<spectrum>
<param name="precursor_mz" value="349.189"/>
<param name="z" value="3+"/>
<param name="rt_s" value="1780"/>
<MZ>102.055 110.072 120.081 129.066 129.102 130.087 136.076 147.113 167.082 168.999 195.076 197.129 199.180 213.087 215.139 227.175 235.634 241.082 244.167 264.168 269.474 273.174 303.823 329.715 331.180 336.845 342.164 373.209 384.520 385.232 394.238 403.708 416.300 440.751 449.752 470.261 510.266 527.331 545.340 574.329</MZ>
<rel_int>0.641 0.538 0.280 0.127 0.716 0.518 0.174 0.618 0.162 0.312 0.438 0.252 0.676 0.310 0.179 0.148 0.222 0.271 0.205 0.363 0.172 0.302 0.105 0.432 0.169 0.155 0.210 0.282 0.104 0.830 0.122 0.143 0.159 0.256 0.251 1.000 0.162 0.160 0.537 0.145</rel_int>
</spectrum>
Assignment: EEEIERLK
Reliability: 98%
Modifications: none; Calculated mass: 1044.5451 Da; Matched intensity: 46%; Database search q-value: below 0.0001; Neutral mass: 1044.545 Da; Residues whose order the peaks leave open: R6-L7
Annotated peaks: 147.113 = y1+ | 416.300 = y3+ | 545.340 = y4+ | 273.174 = y4++ | 329.715 = y5++ | 394.238 = y6++ | 129.102 = y1-H2O+ | 130.087 = y1-NH3+ | 527.331 = y4-H2O+ | 264.168 = y4-H2O++ | 385.232 = y6-H2O++ | 449.752 = y7-H2O++ | 241.082 = b2-H2O+ | 102.055 = a1+

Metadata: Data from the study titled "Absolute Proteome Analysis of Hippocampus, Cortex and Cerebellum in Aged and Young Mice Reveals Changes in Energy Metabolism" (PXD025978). Sample organism: Mus musculus. Conditions of this sample: strain: C57BL/10J; extract: SDS lysate, MED FASP LysC and trypsin digest. Digestion: trypsin. Instrument: Q Exactive HF (fragmentation by HCD).